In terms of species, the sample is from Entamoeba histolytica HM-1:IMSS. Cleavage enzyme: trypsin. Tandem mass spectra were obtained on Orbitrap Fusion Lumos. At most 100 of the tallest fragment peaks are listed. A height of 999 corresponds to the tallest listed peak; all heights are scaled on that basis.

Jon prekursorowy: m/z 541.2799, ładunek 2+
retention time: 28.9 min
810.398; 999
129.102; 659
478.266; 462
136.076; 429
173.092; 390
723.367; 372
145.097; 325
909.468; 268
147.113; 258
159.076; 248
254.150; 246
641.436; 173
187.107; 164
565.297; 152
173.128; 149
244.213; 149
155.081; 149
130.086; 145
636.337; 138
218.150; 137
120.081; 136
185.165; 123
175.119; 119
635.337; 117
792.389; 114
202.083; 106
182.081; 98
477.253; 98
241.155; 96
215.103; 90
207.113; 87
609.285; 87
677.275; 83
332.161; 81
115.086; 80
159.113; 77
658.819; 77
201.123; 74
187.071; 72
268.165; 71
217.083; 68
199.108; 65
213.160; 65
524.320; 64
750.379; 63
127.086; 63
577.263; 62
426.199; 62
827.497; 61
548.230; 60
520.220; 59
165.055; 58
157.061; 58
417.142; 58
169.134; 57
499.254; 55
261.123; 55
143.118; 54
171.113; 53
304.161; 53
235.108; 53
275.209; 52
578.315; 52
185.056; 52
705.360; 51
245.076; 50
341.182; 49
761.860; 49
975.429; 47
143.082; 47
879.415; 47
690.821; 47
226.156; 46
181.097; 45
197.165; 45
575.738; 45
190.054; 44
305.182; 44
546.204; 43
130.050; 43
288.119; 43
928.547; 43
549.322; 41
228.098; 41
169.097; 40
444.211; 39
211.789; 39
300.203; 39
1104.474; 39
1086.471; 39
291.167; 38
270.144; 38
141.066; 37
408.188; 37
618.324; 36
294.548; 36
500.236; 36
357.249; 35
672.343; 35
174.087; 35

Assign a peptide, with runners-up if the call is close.
ATVSSASPYAK (99%)

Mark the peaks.
y8 (810.398), y1-H2O (129.102), y4 (478.266), imm(Y) (136.076), b2 (173.092), y7 (723.367), a2 (145.097), y9 (909.468), y1 (147.113), int. SA (159.076), b3-H2O (254.150), int. VS (187.107), y5 (565.297), b2-H2O (155.081), y1-NH3 (130.086), y6 (636.337), y2 (218.150), y8-H2O (792.389), int. YA-CO (207.113), int. PYA (332.161), int. VS-CO (159.113), y2-NH3 (201.123), b6-H2O (499.254), int. PY (261.123), int. YA (235.108), y7-H2O (705.360), b4-H2O (341.182), int. VS-H2O (169.097), int. SA-H2O (141.066), y6-H2O (618.324)

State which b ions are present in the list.
b2.

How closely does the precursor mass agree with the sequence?
The calculated m/z equals 541.2798; accordingly, the error equals +0.1 ppm.